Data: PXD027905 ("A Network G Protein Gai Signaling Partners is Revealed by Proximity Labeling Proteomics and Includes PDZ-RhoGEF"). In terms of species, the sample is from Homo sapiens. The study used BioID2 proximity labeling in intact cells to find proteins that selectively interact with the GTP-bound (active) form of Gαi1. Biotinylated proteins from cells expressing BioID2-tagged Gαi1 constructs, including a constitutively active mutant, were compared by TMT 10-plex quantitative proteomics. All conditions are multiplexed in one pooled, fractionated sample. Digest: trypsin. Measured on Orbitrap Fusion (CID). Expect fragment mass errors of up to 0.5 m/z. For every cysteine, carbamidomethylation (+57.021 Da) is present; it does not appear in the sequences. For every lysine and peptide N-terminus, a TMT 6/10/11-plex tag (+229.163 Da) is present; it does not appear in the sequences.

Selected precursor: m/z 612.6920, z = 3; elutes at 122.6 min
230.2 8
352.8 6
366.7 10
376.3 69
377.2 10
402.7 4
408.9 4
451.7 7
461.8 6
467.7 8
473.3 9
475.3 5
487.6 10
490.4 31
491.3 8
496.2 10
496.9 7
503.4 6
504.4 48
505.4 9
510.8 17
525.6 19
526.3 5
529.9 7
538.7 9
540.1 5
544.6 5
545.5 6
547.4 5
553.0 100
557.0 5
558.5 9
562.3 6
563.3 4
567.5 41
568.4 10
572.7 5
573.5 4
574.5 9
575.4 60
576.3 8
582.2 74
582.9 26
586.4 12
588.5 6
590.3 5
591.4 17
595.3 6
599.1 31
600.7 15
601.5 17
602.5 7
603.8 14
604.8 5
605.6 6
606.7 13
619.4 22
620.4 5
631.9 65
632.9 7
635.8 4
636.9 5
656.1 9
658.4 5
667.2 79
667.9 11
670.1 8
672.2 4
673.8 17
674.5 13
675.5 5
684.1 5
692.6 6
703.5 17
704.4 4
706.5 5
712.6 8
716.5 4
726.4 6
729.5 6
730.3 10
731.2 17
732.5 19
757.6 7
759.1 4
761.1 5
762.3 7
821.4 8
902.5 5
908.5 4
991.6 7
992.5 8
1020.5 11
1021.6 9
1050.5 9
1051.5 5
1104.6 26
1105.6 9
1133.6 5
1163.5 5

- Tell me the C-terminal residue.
  It is lysine (K).

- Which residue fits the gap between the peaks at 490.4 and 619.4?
  Gap 129.0: glutamate (E), residue mass 129.0.

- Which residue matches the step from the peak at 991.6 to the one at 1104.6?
  The gap is 113.0, which matches leucine or isoleucine (L/I), residue mass 113.1.

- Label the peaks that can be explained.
  376.3 → y1 +K
490.4 → y2 +N
619.4 → y3 +E
732.5 → y4 +I
366.7 → y4(2+)
902.5 → y6 +GI
730.3 → y11(2+)
821.4 → b5
467.7 → b6(2+) +I
991.6 → b7 +G
496.2 → b7(2+)
1104.6 → b8 +I
553.0 → b8(2+)
673.8 → b10(2+) +IE
731.2 → b11(2+) +N
491.3 → y2+i
620.4 → y3+i
1105.6 → b8+i

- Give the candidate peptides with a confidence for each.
  1. FTQTNIGIIENK (confidence 99%)

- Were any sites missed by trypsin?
  It has none.

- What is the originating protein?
  Ribosomal protein S6 kinase delta-1 (RPS6KC1, Q96S38), residues 713 to 724.

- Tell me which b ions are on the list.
  b5, b6, b7, b8, b10 and b11.